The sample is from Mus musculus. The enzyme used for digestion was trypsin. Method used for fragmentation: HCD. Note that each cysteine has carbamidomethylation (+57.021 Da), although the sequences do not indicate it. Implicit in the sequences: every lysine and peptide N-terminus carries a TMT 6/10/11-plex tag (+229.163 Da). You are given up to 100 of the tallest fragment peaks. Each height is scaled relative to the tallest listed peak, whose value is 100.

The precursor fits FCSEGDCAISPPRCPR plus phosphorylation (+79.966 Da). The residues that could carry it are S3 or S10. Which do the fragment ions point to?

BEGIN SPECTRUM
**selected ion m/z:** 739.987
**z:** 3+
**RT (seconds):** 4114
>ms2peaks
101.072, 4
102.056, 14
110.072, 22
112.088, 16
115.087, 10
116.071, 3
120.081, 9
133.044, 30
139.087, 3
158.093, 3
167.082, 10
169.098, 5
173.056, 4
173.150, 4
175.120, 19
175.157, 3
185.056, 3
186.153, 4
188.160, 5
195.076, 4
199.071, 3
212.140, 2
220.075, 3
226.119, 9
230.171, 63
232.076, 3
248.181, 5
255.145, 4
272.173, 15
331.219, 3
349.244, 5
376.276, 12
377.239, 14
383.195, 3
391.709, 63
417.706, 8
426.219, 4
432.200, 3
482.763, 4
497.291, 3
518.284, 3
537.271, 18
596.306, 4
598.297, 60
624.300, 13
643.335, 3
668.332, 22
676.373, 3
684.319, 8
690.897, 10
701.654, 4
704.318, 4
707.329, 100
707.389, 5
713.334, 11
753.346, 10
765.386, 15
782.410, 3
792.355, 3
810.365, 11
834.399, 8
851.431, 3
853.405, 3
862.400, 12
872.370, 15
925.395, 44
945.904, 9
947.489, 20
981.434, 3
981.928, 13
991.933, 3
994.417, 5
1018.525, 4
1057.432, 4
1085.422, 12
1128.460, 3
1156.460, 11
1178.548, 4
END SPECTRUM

S10 bears the modification, and the peptide is FCSEGDCAIS(+79.97)PPRCPR. Putting the modification on S10 matches b3 at 624.300, b6 at 925.395 and b7 at 1085.422; putting it on S3 does not.

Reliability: 0.99
Assigned peaks:
- imm. E, 102.056
- imm. R-NH3, 112.088
- imm. F, 120.081
- imm. C(cam), 133.044
- y1-NH3, 158.093
- GD internal, 173.056
- y1, 175.120
- intact tag, 230.171
- CA internal, 232.076
- y2-NH3, 255.145
- y2, 272.173
- a1, 349.244
- b1, 377.239
- y6-NH3 2+, 383.195
- y6 2+, 391.709
- y7-H3PO4 2+, 426.219
- y3, 432.200
- y8-H3PO4 2+, 482.763
- y9-H3PO4 2+, 518.284
- b2, 537.271
- a3, 596.306
- y10-H3PO4 2+, 598.297
- b3, 624.300
- y5-NH3, 668.332
- y12-H3PO4 2+, 684.319
- precursor-H3PO4 3+, 707.329
- b4, 753.346
- y6-NH3, 765.386
- y6, 782.410
- b5-H2O, 792.355
- b5, 810.365
- y7-H3PO4, 851.431
- y15-H3PO4 2+, 872.370
- b6, 925.395
- a7, 1057.432
- b7, 1085.422
- a8, 1128.460
- b8, 1156.460